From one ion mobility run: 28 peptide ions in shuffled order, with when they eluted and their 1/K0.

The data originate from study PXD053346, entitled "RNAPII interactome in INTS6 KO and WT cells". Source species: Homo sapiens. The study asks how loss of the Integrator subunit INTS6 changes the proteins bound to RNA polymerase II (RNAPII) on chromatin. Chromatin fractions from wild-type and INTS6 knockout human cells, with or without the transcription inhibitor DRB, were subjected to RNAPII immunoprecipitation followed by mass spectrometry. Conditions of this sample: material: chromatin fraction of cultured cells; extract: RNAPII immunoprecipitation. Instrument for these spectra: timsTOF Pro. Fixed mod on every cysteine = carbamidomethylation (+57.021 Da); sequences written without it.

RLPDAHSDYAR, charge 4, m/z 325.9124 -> 1/K0 0.699, RT 8.9 min
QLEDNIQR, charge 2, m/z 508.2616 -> 1/K0 0.817, RT 11.4 min
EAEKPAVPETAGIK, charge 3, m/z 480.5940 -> 1/K0 0.827, RT 13.9 min
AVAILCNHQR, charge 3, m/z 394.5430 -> 1/K0 0.723, RT 12.5 min
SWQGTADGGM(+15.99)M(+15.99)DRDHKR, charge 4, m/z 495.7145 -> 1/K0 0.749, RT 6.4 min
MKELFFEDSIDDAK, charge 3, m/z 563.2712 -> 1/K0 0.822, RT 28.3 min
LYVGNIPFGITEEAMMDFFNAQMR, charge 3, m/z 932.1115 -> 1/K0 1.119, RT 43.0 min
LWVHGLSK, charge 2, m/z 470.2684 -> 1/K0 0.802, RT 22.0 min
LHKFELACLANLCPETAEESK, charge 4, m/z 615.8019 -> 1/K0 0.855, RT 29.6 min
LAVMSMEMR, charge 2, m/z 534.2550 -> 1/K0 0.868, RT 25.3 min
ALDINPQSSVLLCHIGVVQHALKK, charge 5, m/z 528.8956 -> 1/K0 0.790, RT 31.3 min
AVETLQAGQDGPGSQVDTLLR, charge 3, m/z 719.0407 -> 1/K0 0.877, RT 29.2 min
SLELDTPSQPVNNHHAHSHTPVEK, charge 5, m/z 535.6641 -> 1/K0 0.804, RT 11.4 min
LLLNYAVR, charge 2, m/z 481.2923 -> 1/K0 0.836, RT 26.3 min
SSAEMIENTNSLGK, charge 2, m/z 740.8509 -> 1/K0 0.958, RT 17.1 min
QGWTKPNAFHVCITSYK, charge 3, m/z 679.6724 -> 1/K0 0.923, RT 23.2 min
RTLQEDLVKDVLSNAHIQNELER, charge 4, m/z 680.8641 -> 1/K0 0.905, RT 34.3 min
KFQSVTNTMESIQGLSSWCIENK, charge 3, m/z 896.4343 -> 1/K0 0.979, RT 33.9 min
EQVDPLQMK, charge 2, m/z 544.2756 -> 1/K0 0.866, RT 20.1 min
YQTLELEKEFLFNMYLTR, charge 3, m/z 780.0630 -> 1/K0 0.931, RT 42.4 min
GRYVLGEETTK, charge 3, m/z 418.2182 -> 1/K0 0.751, RT 11.9 min
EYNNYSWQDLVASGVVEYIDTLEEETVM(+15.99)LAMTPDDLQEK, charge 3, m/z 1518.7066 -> 1/K0 1.254, RT 43.1 min
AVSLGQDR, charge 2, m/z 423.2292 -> 1/K0 0.751, RT 10.1 min
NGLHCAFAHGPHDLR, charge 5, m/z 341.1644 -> 1/K0 0.702, RT 12.8 min
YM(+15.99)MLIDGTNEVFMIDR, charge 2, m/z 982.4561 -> 1/K0 1.138, RT 38.0 min
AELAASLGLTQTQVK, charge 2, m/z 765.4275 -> 1/K0 1.017, RT 27.0 min
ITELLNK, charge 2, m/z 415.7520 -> 1/K0 0.755, RT 16.0 min
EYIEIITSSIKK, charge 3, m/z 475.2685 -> 1/K0 0.772, RT 27.0 min